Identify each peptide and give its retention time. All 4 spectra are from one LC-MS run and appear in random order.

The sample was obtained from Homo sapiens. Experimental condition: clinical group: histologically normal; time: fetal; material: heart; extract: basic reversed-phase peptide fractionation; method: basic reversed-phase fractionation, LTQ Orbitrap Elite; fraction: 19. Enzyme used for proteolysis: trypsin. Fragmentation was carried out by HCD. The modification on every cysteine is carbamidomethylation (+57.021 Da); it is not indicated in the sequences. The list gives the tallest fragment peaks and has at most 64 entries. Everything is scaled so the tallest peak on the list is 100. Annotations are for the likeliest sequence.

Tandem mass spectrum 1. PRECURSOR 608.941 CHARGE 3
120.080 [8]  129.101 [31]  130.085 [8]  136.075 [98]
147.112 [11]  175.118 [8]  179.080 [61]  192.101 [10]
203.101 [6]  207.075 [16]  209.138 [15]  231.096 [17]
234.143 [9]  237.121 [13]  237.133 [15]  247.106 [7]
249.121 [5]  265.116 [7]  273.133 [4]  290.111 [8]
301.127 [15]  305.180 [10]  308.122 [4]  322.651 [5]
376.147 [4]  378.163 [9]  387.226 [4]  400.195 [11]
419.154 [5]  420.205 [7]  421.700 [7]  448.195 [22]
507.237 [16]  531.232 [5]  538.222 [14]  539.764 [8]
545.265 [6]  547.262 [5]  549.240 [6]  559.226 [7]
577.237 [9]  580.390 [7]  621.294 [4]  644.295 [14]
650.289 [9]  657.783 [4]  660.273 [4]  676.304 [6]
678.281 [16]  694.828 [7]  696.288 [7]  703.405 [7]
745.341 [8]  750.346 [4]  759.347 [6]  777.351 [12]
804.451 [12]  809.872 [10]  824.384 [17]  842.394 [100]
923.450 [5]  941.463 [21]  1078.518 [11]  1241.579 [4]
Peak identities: y1 = 147.112; y2 = 234.143; y3 = 305.180; y4 = 420.205; y5 = 507.237; y6 = 644.295; y6^2 = 322.651; y7 = 745.341; y8 = 842.394; y8^2 = 421.700; y9 = 941.463; y10 = 1078.518; y10^2 = 539.764; y11 = 1241.579; y11^2 = 621.294; y12^2 = 694.828; y13^2 = 759.347; y14^2 = 809.872; b1 = 207.075; b2 = 308.122; y1-H2O = 129.101; y1-NH3 = 130.085; y8-H2O = 824.384; y9-H2O = 923.450; y13-H2O^2 = 750.346; b2-H2O = 290.111; b3-H2O = 419.154; a1 = 179.080; int TE-CO = 203.101; int HV-CO = 209.138; int TE = 231.096; int HV = 237.133; int YH-CO = 273.133; int YH = 301.127; int TEF = 378.163; int YHV = 400.195; int FYH = 448.195; int PTHSD = 538.222; int FYHV = 547.262; int EFYH = 577.237; immonium F = 120.080; immonium Y = 136.075
Proposed peptide: [Carbamyl]-YTEFYHVPTHSDASK
Certainty: 0.99
Other contenders: none found
Elution time: 36.2 minutes

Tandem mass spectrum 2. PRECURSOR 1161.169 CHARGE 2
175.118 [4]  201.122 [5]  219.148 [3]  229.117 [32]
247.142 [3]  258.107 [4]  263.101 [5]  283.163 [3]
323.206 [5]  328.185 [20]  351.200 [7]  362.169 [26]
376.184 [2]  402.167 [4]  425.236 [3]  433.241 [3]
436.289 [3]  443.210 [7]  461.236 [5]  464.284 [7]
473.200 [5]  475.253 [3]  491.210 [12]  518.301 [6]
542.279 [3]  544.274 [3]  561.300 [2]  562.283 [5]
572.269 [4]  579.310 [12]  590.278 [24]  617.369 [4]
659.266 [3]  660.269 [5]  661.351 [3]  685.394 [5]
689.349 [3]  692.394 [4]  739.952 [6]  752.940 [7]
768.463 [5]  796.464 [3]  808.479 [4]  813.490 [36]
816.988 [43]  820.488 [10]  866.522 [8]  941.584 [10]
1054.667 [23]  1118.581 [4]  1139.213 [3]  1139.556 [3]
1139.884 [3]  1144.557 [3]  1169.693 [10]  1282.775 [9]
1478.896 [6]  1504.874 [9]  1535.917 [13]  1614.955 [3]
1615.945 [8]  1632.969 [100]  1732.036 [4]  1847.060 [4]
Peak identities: y4 = 518.301; y5 = 617.369; y7 = 813.490; y8 = 941.584; y9 = 1054.667; y10 = 1169.693; y11 = 1282.775; y13 = 1478.896; y13^2 = 739.952; y14 = 1535.917; y14^2 = 768.463; y15 = 1632.969; y15^2 = 816.988; y16 = 1732.036; y16^2 = 866.522; y17 = 1847.060; b2 = 229.117; b3 = 328.185; b4 = 475.253; b5 = 590.278; b6 = 689.349; y7-NH3 = 796.464; y15-H2O = 1614.955; y15-NH3 = 1615.945; y15-NH3^2 = 808.479; b5-H2O = 572.269; a2 = 201.122; a5 = 562.283; a6 = 661.351; int VF-CO = 219.148; int VF = 247.142; int FD = 263.101; int VPGP = 351.200; int VFD = 362.169; int EVF = 376.184; int PVLD = 425.236; int VFDV = 461.236; int PGPVL = 464.284; int EVFD = 491.210; int PGPVLD = 579.310
Proposed peptide: VEVFDVPGPVLDLKPVVTNRK
Certainty: 0.99
Other contenders: none found
Elution time: 51.0 minutes

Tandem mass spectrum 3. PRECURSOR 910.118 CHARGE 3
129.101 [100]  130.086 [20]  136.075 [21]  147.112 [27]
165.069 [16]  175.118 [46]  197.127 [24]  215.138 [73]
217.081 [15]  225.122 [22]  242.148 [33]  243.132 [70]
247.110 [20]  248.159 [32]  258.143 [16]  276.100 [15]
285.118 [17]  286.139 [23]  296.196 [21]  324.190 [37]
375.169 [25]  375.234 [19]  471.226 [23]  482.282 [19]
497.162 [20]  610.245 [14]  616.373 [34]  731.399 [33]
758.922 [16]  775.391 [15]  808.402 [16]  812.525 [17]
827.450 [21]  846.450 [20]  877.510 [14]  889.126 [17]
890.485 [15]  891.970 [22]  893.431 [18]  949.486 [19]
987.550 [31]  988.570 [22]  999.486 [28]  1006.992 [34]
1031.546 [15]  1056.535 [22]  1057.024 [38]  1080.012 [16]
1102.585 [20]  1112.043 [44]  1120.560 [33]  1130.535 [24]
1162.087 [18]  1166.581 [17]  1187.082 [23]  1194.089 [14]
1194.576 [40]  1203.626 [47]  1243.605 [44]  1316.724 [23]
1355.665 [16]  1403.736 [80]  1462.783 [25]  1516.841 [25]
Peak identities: y1 = 175.118; y3 = 375.234; y5 = 616.373; y6 = 731.399; y8 = 987.550; y9 = 1102.585; y10 = 1203.626; y11 = 1316.724; y12 = 1403.736; y13 = 1516.841; y13^2 = 758.922; y14^2 = 827.450; y15^2 = 891.970; y16^2 = 949.486; y17^2 = 1006.992; y18^2 = 1056.535; y19^2 = 1120.560; y20^2 = 1194.089; y21^2 = 1243.605; b2 = 243.132; b17^2 = 999.486; y19-NH3^2 = 1112.043; b2-H2O = 225.122; b3-H2O = 324.190; b4-H2O = 471.226; a2 = 215.138; int TD = 217.081; int QL = 242.148; int VM[Oxidation] = 247.110; int M[Oxidation]Q = 276.100; int VM[Oxidation]Q = 375.169; int DDEH = 497.162
Proposed peptide: ELVM[Oxidation]QVDDEHLSLTDQKDQLSLR
Certainty: 0.99
Other contenders: none found
Elution time: 42.2 minutes

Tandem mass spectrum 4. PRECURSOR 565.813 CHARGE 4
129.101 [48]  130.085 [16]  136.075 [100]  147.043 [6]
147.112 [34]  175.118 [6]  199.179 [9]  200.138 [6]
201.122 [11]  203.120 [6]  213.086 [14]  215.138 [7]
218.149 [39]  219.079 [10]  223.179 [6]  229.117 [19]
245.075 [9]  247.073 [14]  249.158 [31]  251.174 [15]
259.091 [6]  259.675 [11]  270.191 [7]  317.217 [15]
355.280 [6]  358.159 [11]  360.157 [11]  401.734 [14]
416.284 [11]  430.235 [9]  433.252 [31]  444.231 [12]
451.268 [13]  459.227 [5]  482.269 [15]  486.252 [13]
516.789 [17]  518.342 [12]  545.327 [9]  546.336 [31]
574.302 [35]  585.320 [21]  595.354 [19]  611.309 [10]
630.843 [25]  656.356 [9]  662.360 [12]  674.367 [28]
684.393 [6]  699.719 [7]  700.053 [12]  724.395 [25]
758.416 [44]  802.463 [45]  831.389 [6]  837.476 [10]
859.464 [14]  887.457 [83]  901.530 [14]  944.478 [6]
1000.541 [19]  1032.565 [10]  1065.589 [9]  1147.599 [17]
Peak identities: y1 = 147.112; y2 = 218.149; y3 = 317.217; y4 = 416.284; y5 = 545.327; y6 = 674.367; y7 = 802.463; y7^2 = 401.734; y8 = 901.530; y8^2 = 451.268; y9 = 1032.565; y9^2 = 516.789; y10 = 1147.599; y10^2 = 574.302; y11^2 = 630.843; y18^3 = 699.719; b3 = 433.252; b4 = 546.336; b6 = 758.416; b7 = 887.457; b7^2 = 444.231; b8 = 1000.541; y1-H2O = 129.101; y1-NH3 = 130.085; y2-H2O = 200.138; y2-NH3 = 201.122; y6-H2O = 656.356; a2 = 249.158; a4 = 518.342; a7 = 859.464; int PD = 213.086; int DM-CO = 219.079; int ID = 229.117; int DE = 245.075; int DM = 247.073; int EE = 259.091; int LR = 270.191; int DEI = 358.159; int IDM = 360.157; int IDMV = 459.227; int RIPD = 482.269; int VKEE = 486.252; immonium Y = 136.075; y18^3 iso1 = 700.053
Proposed peptide: YLRIPDEIIDMVKEEVVAK
Certainty: 0.99
Other contenders: none found
Elution time: 68.9 minutes